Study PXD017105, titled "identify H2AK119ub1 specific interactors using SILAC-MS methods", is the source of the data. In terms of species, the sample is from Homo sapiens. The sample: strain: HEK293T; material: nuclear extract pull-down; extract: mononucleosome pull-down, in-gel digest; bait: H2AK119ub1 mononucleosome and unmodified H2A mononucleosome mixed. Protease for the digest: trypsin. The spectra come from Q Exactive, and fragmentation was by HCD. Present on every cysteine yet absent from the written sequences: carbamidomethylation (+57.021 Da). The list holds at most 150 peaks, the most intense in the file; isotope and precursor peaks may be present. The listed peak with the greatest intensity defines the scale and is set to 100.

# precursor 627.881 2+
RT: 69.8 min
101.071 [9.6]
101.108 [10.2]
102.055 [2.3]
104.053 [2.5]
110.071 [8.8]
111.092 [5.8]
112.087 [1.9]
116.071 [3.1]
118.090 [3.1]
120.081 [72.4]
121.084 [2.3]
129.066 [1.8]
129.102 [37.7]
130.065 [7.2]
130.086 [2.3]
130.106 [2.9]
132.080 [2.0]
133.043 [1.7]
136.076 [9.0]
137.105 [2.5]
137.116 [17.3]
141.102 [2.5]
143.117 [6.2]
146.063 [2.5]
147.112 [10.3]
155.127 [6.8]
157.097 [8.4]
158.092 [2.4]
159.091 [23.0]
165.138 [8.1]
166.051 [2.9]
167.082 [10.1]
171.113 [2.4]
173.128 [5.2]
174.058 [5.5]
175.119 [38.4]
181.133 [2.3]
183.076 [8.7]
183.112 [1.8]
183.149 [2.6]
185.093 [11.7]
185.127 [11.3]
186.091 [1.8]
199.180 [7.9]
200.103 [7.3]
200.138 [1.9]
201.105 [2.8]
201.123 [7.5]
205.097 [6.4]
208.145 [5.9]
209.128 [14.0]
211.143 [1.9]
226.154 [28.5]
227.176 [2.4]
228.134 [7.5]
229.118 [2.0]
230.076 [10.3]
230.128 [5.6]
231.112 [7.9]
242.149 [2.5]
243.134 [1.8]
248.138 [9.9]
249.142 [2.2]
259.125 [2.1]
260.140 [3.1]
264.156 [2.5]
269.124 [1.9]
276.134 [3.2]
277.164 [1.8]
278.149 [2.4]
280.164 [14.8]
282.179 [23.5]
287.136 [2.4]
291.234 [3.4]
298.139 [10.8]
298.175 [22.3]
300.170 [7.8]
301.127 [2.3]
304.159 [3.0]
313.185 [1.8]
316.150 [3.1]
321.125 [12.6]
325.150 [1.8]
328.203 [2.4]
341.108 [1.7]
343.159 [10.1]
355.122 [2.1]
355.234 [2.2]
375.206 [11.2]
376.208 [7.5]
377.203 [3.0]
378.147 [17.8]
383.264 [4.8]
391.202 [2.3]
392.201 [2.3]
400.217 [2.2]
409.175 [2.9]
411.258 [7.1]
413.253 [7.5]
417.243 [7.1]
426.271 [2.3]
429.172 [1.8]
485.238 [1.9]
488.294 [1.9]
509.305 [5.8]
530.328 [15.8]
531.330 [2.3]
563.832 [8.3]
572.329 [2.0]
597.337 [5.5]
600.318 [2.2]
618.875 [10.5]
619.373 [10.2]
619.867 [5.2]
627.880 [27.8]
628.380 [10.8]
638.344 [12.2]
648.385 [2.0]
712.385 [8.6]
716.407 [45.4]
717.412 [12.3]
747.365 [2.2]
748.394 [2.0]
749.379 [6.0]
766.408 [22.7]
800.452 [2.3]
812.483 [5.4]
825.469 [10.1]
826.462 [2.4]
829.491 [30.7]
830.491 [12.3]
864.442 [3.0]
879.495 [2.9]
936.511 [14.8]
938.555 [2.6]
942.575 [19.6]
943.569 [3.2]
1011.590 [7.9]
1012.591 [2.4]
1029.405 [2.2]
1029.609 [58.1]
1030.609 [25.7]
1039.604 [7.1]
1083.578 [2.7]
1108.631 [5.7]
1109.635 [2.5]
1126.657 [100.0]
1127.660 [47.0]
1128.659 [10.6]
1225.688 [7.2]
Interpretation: KPSLLWLLER (confidence 0.99)
Calculated monoisotopic mass: 1253.7496 Da | Share of listed intensity explained: 49% | Backbone bonds with an ion: 9 of 9 | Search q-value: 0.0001 | Protein match: 5' exonuclease Apollo (DCLRE1B, Q9H816) | Location: 333-342 | Protein's organism: Homo sapiens | Precursor neutral mass: 1253.747 Da
Matched peaks:
y9 1126.657
y8 1029.609
y9 isotope 1127.660
y5 716.407
y1 175.119
y6 829.491
b2 226.154
parent^2+ 627.880
y8 isotope 1030.609
immonium W 159.091
internal PSL 298.175
y7 942.575
y4 530.328
internal PSL-H2O 280.164
b2-NH3 209.128
y5 isotope 717.412
y6 isotope 830.491
parent^2+ isotope 628.380
y9 2nd isotope 1128.659
parent-H2O^2+ 618.875
parent-H2O^2+ isotope 619.373
a1 101.108
y9^2+ 563.832
y8-H2O 1011.590
internal LLW 413.253
internal PSLL 411.258
y3 417.243
b2-H2O 208.145
internal PSLLW 597.337
y2 304.159
y8-H2O isotope 1012.591
y2-NH3 287.136
y1-NH3 158.092
immonium E 102.055
b4 426.271
y4 isotope 531.330
y3-NH3 400.217
immonium R-NH3 112.087
b3 313.185